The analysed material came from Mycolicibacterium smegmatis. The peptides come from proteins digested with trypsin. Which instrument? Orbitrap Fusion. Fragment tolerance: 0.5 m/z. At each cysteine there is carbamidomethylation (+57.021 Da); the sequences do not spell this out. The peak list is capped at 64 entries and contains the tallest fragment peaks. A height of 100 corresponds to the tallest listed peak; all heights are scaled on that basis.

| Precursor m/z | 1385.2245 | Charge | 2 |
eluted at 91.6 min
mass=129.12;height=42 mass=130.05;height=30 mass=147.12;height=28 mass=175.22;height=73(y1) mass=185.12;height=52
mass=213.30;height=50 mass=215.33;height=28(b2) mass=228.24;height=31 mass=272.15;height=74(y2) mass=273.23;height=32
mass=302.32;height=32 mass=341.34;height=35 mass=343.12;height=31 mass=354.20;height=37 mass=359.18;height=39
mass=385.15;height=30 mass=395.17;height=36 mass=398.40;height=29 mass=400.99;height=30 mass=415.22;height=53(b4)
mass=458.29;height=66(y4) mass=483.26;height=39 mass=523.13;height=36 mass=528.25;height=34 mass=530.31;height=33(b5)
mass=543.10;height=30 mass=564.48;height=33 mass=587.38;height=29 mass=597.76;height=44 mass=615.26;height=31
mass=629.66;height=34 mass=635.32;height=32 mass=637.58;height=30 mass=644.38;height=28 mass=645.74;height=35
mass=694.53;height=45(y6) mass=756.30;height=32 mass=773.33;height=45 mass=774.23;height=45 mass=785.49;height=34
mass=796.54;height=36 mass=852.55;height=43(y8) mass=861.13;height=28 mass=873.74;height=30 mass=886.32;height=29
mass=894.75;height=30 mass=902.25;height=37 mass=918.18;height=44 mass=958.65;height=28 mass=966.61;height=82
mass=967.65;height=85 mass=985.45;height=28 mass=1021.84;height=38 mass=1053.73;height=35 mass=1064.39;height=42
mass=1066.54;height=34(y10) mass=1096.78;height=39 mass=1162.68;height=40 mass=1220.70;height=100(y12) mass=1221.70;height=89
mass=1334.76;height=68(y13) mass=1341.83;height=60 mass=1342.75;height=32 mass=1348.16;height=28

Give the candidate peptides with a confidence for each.
LTAEDFSGVTISLTNPGTLGTVHSVPR
Estimated probability: 99%

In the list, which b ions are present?
b2, b4 and b5.

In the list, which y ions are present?
y1, y2, y4, y6, y8, y10, y12 and y13.

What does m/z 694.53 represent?
m/z 694.53: y6, the last 6 residues (VHSVPR), charge 1+.

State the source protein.
Multifunctional 2-oxoglutarate metabolism enzyme (kgd, A0R2B1), residues 243 to 269.